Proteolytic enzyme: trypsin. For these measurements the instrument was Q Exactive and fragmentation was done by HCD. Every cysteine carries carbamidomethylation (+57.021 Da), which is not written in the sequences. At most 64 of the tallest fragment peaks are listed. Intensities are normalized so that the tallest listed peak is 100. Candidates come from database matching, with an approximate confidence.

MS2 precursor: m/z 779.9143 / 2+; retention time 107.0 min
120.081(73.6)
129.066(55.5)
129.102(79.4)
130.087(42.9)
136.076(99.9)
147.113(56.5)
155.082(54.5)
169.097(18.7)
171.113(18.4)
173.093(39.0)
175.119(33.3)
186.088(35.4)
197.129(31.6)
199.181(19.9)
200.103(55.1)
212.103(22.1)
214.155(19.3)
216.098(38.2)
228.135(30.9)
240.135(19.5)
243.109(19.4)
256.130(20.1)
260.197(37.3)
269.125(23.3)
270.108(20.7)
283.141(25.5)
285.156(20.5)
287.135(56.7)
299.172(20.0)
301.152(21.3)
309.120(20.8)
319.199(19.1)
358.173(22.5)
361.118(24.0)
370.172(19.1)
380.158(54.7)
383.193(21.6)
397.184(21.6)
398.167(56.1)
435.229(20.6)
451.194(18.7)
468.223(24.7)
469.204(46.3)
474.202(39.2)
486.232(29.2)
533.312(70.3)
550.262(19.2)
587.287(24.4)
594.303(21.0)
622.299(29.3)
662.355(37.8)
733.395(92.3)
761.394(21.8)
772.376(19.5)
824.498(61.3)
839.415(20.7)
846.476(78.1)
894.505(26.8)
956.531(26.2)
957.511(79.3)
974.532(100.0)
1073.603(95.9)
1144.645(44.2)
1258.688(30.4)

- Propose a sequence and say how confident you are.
  GAATNAVQIAECLIK (secure)

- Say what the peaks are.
  974.532 y8
1073.603 y9
733.395 y6
129.102 y1-H2O
957.511 y8-NH3
846.476 y7
533.312 y4
287.135 ATN internal
147.113 y1
398.167 b5-NH3
129.066 b2
200.103 b3
155.082 AT-H2O internal
469.204 b6-NH3
1144.645 y10
130.087 y1-NH3
474.202 IAEC internal
173.093 AT internal
216.098 TN internal
662.355 y5
260.197 y2
186.088 NA internal
228.135 VQ internal
1258.688 y11
486.232 b6
956.531 y8-H2O
283.141 b4-H2O
468.223 b6-H2O
361.118 AEC internal
269.125 ATN-H2O internal
358.173 AATN internal
397.184 b5-H2O
301.152 b4
285.156 NAV internal
299.172 AVQ internal
171.113 AV internal

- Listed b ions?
  b2, b3, b4 and b6.

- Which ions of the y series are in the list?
  y1, y2, y4, y5, y6, y7, y8, y9, y10 and y11.

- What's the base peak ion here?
  The peak at m/z 974.532 comes from y8, that is, the last 8 residues (QIAECLIK), charge 1+.